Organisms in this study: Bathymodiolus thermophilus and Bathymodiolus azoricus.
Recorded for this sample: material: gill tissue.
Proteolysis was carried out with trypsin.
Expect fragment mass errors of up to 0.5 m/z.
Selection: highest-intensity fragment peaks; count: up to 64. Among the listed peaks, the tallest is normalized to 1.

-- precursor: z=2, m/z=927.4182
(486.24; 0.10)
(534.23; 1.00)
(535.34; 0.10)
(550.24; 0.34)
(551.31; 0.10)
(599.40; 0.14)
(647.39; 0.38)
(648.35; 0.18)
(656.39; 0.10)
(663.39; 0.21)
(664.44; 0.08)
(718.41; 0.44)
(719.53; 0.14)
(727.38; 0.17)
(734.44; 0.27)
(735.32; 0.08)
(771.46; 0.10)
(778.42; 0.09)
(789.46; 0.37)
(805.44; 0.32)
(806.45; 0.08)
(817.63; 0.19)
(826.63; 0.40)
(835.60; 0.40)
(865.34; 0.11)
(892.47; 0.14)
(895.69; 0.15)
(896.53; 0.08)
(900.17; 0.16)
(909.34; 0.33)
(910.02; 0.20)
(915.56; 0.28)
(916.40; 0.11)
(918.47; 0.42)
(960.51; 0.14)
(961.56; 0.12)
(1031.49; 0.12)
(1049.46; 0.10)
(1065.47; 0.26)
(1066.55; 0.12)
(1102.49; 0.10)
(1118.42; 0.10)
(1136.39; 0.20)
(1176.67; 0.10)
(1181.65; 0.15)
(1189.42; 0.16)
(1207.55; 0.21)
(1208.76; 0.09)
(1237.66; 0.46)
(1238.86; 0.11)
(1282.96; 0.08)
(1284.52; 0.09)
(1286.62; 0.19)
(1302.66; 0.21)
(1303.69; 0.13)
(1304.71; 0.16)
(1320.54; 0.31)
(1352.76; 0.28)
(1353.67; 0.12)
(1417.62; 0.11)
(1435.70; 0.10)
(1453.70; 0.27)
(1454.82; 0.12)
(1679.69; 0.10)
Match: ALSETDGDM[Oxidation]EAAIDLMR, probability 0.99
Modifications: oxidation on M9 | Chemical formula: C74H124N20O31S2 | Monoisotopic mass: 1852.8183 Da | Precursor mass error: +1.9 ppm | Explained intensity: 57% | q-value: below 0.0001 | Observed mass: 1852.822 Da
Annotated peaks:
534.23 y4
1237.66 y11
718.41 y6
826.63 y15-H2O^2+
835.60 y15^2+
647.39 y5
789.46 y7
1320.54 b13
1352.76 y12
1453.70 y13
1065.47 b10 or y9
1207.55 b12
1302.66 b13-H2O
1136.39 b11
648.35 y5 isotope
727.38 y13^2+
1189.42 b12-H2O
599.40 b6-H2O
719.53 y6 isotope
1303.69 b13-H2O isotope
1353.67 y12 isotope
1454.82 y13 isotope
1238.86 y11 isotope
1417.62 b14-H2O
656.39 b7-H2O
1435.70 b14
535.34 y4 isotope
771.46 y7-H2O
1118.42 b11-H2O
1679.69 b16